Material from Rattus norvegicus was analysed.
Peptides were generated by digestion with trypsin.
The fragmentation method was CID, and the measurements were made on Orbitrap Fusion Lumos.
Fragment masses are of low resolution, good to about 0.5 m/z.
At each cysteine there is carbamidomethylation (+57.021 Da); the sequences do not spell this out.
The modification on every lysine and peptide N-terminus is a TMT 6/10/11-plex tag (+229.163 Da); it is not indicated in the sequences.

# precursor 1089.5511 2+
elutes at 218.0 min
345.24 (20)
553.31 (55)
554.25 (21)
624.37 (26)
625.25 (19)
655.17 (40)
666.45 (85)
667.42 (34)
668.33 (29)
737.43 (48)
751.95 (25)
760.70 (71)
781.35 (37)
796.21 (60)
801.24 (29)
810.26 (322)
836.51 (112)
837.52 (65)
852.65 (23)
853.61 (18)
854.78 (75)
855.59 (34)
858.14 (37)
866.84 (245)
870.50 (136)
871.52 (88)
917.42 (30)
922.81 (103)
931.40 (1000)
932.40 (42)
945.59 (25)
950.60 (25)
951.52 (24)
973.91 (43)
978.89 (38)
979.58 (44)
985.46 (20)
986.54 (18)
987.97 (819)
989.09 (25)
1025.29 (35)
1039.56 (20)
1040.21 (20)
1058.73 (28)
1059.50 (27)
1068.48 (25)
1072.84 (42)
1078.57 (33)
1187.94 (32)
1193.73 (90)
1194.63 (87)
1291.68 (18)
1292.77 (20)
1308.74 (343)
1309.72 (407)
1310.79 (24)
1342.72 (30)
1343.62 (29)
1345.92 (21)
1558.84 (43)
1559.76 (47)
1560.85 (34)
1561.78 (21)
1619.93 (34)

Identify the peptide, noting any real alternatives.
DAAHLVNQDDPNVLEIW [very high]

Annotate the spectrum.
{"931.40": "b15²⁺", "987.97": "b16²⁺", "1308.74": "b10", "810.26": "b13²⁺", "866.84": "b14²⁺", "870.50": "y7", "836.51": "b6", "1193.73": "b9", "871.52": "y7 M+1", "837.52": "b6 M+1", "737.43": "b5", "1078.57": "b8", "1342.72": "y11", "917.42": "y16²⁺", "1343.62": "y11 M+1", "624.37": "b4", "950.60": "b7", "345.24": "b1", "1291.68": "b10-NH3"}

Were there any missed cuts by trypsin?
Zero missed sites.

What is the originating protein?
Alanine--tRNA ligase, cytoplasmic (Aars1, P50475), residues 199 to 215.

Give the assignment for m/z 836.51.
The peak at m/z 836.51 is the ion b6, which here means the first 6 residues (DAAHLV), charge 1+.